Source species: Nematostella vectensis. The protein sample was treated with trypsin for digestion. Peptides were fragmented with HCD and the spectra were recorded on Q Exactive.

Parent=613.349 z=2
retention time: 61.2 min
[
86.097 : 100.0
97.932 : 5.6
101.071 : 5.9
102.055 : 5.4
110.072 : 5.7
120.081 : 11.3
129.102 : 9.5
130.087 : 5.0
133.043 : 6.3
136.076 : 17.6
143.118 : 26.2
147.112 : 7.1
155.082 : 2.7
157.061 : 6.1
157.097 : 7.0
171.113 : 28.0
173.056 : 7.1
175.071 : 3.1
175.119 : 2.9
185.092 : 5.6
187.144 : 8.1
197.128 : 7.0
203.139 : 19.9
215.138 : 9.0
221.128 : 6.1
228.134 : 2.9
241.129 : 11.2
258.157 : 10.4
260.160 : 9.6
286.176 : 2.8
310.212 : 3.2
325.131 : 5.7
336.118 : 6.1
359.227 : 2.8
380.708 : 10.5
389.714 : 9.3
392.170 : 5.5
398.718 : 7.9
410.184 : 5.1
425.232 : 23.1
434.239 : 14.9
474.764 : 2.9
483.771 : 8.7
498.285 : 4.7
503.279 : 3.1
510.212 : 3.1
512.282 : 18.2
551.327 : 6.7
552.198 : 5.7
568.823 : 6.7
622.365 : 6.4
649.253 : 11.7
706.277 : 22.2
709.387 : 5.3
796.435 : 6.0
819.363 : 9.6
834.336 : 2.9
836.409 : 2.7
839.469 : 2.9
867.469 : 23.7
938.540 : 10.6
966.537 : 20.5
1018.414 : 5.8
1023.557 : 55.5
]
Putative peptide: TRPPVASSAVGLA, 99%
PTMs: none | Elemental formula: C53H92N16O17 | Theoretical neutral mass: 1224.6826 Da | Intensity explained: 68% | Bond coverage: 8 of 12 | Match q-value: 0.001 | Protein's organism: Nematostella vectensis | Precursor neutral mass: 1224.683 Da | Termini: one end was not made by the enzyme | Residues the ladder does not order: T1-R2, P3-V5
Peak annotations:
ion	m/z
imm(L/I)	86.097
VG-CO internal	129.102
VA-CO internal	143.118
SS-H2O internal	157.061
VG internal	157.097
VA internal	171.113
SS internal	175.071
PV internal	197.128
y2+	203.139
AVG internal	228.134
b2-NH3+	241.129
b2+	258.157
y3+	260.160
y4+	359.227
b8-H2O++	389.714
b8++	398.718
b9-H2O++	425.232
b9++	434.239
b10-H2O++	474.764
b10++	483.771
b11-H2O++	503.279
b11++	512.282
b5+	551.327
b12++	568.823
b6+	622.365
b8+	796.435
a9+	839.469
b9+	867.469
a10+	938.540
b10+	966.537
b11+	1023.557